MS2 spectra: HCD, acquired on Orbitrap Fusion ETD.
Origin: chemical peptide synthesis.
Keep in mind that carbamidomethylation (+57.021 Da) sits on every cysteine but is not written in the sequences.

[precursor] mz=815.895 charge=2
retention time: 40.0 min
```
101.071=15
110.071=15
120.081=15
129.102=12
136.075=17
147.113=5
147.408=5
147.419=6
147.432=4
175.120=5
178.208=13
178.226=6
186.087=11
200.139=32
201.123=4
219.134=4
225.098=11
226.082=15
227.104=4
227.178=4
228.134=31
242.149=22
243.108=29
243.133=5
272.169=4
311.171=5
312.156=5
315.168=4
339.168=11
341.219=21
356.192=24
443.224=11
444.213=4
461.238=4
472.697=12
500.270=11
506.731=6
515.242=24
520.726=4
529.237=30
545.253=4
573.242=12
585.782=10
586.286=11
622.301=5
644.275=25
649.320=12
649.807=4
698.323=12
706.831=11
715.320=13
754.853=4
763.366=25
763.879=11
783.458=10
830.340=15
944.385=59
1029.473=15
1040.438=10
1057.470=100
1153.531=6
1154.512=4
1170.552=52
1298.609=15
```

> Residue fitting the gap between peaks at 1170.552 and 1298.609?
The difference is 128.057, which corresponds to glutamine (Q), residue mass 128.059.

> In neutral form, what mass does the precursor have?
1629.775 Da, where the mass equals 2 times (m/z − 1.00728).

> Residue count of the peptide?
The peptide is 15 residues long.

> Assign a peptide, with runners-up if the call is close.
ANYSHAADNILQNLS - 0.99

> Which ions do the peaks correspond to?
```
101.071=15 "immonium Q"
110.071=15 "immonium H"
120.081=15 "?"
129.102=12 "?"
136.075=17 "immonium Y"
147.113=5 "?"
147.408=5 "?"
147.419=6 "?"
147.432=4 "?"
175.120=5 "?"
178.208=13 "?"
178.226=6 "?"
186.087=11 "b(2)"
200.139=32 "int(NI-CO)"
201.123=4 "y(2)-H2O"
219.134=4 "y(2)"
225.098=11 "int(SH)"
226.082=15 "?"
227.104=4 "?"
227.178=4 "int(IL)"
228.134=31 "int(NI)"
242.149=22 "int(LQ)"
243.108=29 "int(QN)"
243.133=5 "?"
272.169=4 "?"
311.171=5 "?"
312.156=5 "?"
315.168=4 "y(3)-H2O"
339.168=11 "?"
341.219=21 "int(NIL)"
356.192=24 "int(LQN)"
443.224=11 "y(4)-H2O"
444.213=4 "y(4)-NH3"
461.238=4 "y(4)"
472.697=12 "b(9)++"
500.270=11 "?"
506.731=6 "?"
515.242=24 "?"
520.726=4 "b(10)-NH3++"
529.237=30 "b(10)++"
545.253=4 "a(5)"
573.242=12 "b(5)"
585.782=10 "b(11)++"
586.286=11 "b(11)++ iso1"
622.301=5 "?"
644.275=25 "b(6)"
649.320=12 "?"
649.807=4 "b(12)++"
698.323=12 "b(13)-NH3++"
706.831=11 "b(13)++"
715.320=13 "b(7)"
754.853=4 "b(14)-NH3++"
763.366=25 "b(14)++"
763.879=11 "b(14)++ iso1"
783.458=10 "?"
830.340=15 "b(8)"
944.385=59 "b(9)"
1029.473=15 "a(10)"
1040.438=10 "b(10)-NH3"
1057.470=100 "b(10)"
1153.531=6 "b(11)-NH3"
1154.512=4 "?"
1170.552=52 "b(11)"
1298.609=15 "b(12)"
```